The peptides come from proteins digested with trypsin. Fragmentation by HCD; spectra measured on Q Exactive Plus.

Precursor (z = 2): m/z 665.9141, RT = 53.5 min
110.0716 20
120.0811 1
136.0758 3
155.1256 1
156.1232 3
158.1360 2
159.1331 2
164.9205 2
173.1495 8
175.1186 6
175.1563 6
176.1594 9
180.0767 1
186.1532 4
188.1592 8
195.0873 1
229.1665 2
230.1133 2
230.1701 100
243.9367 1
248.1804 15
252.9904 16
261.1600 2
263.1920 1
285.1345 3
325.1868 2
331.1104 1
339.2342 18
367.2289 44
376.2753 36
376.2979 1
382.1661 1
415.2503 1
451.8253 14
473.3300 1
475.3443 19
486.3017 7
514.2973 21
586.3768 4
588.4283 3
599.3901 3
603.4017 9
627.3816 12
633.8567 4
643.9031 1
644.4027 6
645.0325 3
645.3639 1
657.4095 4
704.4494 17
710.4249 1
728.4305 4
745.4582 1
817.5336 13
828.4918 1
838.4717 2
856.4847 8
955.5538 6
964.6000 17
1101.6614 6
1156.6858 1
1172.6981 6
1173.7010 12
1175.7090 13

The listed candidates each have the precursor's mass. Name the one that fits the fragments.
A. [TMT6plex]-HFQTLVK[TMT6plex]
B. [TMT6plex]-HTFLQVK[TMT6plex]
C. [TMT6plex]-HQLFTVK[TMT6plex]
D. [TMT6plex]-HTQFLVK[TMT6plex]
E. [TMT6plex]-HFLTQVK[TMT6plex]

Result: E, [TMT6plex]-HFLTQVK[TMT6plex]. Matched b and y ions by option: 9 for A, 8 for B, 6 for C, 7 for D and 12 for E.

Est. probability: 0.99
Labelled peaks:
y1+: 376.2753
y2+: 475.3443
y3+: 603.4017
y4+: 704.4494
y5+: 817.5336
y6+: 964.6000
b1+: 367.2289
b2+: 514.2973
b3+: 627.3816
b4+: 728.4305
b5+: 856.4847
b6+: 955.5538
y3-NH3+: 586.3768
b4-H2O+: 710.4249
b5-H2O+: 838.4717
a1+: 339.2342
a2+: 486.3017
a3+: 599.3901
a5+: 828.4918
internal-TQ: 230.1133
internal-FL: 261.1600
imm. H: 110.0716
imm. F: 120.0811
whole tag: 230.1701